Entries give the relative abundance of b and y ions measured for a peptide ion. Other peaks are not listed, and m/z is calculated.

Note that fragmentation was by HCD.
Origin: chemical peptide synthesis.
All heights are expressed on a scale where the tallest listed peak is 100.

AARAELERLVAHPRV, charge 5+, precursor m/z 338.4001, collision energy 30
(118.086,2) y1+
(143.081,2) b2+
(186.124,13) y3++
(254.653,3) y4++
(274.187,7) y2+
(299.183,4) b3+
(371.240,100) y3+
(396.248,3) y7++
(397.244,3) y10+++
(449.249,2) b8++
(499.262,2) b5+
(508.299,8) y4+
(555.325,64) b10++
(579.336,7) y5+
(678.405,2) y6+

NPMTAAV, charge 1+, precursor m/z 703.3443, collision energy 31
(118.086,1) y1+
(189.123,14) y2+
(212.103,100) b2+
(260.160,6) y3+
(343.143,42) b3+
(361.208,16) y4+
(444.191,30) b4+
(515.228,14) b5+
(586.265,13) b6+

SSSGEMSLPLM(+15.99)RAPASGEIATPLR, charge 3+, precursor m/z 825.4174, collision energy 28
(175.071,1) b2+
(175.119,3) y1+
(385.256,2) y3+
(448.167,3) b5+
(486.303,2) y4+
(556.309,6) y11++
(557.341,5) y5+
(579.208,3) b6+
(646.802,2) b12++
(669.878,4) y13++
(743.396,3) y14++
(779.324,5) b8+
(799.467,2) y7+
(799.938,3) y15++
(848.464,100) y16++
(856.489,5) y8+
(905.006,10) y17++
(943.521,5) y9+
(948.522,24) y18++
(1014.042,9) y19++
(1014.558,14) y10+
(1078.564,2) y20++
(1107.074,2) y21++
(1111.611,9) y11+

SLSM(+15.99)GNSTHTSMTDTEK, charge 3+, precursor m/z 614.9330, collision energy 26
(147.113,1) y1+
(201.123,23) b2+
(288.155,3) b3+
(377.203,6) y3+
(593.278,2) y5+
(619.272,4) y11++
(676.284,3) b13++
(676.293,3) y12++
(704.804,29) y13++
(778.322,11) y14++
(821.838,100) y15++
(912.398,7) y8+
(1049.457,4) y9+